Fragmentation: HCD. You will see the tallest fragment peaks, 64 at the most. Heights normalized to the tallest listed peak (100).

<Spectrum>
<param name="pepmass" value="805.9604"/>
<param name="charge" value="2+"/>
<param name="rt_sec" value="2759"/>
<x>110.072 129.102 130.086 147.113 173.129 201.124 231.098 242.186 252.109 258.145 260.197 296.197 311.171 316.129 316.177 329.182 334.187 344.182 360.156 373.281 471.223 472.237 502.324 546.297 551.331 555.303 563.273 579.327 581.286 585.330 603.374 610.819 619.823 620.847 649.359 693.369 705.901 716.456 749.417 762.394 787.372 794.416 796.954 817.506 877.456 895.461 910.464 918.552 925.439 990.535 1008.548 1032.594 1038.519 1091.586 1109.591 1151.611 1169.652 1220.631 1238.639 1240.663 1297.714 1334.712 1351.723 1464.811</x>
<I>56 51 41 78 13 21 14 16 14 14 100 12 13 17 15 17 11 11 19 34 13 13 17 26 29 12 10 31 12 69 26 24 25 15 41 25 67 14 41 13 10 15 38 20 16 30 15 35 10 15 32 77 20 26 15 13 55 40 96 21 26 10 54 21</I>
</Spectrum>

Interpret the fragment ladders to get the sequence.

With a charge of 2+, the precursor at m/z 805.9604 amounts to 1609.906 Da as a neutral molecule.

The y-ion series, read from the C-terminus, with a start of 19.018 (water plus a proton):
y1 147.113: +128.095 = K
y2 260.197: +113.084 = L/I
y3 373.281: +113.084 = L/I
y4 502.324: +129.043 = E
y5 603.374: +101.050 = T
y6 716.456: +113.082 = L/I
y7 817.506: +101.050 = T
y8 918.552: +101.046 = T
y9 1032.594: +114.042 = N
y10 1169.652: +137.058 = H
y? 1297.714: +128.062 = a gap (could be Q, or A + G, in either order)
End of the y ladder to MH+: 313.20 = an open gap

b ladder (N-terminus first), start = proton (1.007):
b2 201.124: +200.117 = a gap (could be L/I + S, or T + V, in either order)
b? 579.327: +378.203 = an open gap
b? 693.369: +114.042 = N
b? 794.416: +101.047 = T
b? 895.461: +101.045 = T
b? 1008.548: +113.087 = L/I
b? 1109.591: +101.043 = T
b? 1238.639: +129.048 = E
b? 1351.723: +113.084 = L/I
b? 1464.811: +113.088 = L/I
From: last b ion; to: whole peptide (MH+ - H2O); difference: 128.09 = K

b 201.124 plus y 1297.714 differs from the neutral mass plus two protons by 113.08 = L/I

These singly charged ions give only part of the sequence: [200.117 Da]L[128.062 Da]HNTTLTELLK. Mass does not tell L from I, so L stands for either.

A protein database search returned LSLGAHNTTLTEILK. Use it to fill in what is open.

200.117 = LS (calculated 200.116)
128.062 = GA (calculated 128.059)
Total: 1609.904 Da calculated, 1609.906 Da from the precursor.

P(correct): 0.99
Fragment ions: imm(H) = 110.07 | y1-H2O = 129.10 | y1-NH3 = 130.09 | y1 = 147.11 | a2 = 173.13 | b2 = 201.12 | internal TE = 231.10 | y2-H2O = 242.19 | internal HN = 252.11 | internal SLG = 258.15 | y2 = 260.20 | b3-H2O = 296.20 | internal SLGA = 329.18 | internal LTE = 344.18 | y3 = 373.28 | y4 = 502.32 | b11-H2O++ = 546.30 | a6 = 551.33 | b11++ = 555.30 | b6 = 579.33 | y10++ = 585.33 | y5 = 603.37 | b12-H2O++ = 610.82 | b12++ = 619.82 | y11++ = 620.85 | y12++ = 649.36 | b7 = 693.37 | y13++ = 705.90 | y6 = 716.46 | y14++ = 749.42 | b8 = 794.42 | precursor-H2O++ = 796.95 | y7 = 817.51 | b9-H2O = 877.46 | b9 = 895.46 | y8 = 918.55 | b10-H2O = 990.54 | b10 = 1008.55 | y9 = 1032.59 | b11-H2O = 1091.59 | b11 = 1109.59 | y10 = 1169.65 | b12-H2O = 1220.63 | b12 = 1238.64 | y12 = 1297.71 | b13 = 1351.72 | b14 = 1464.81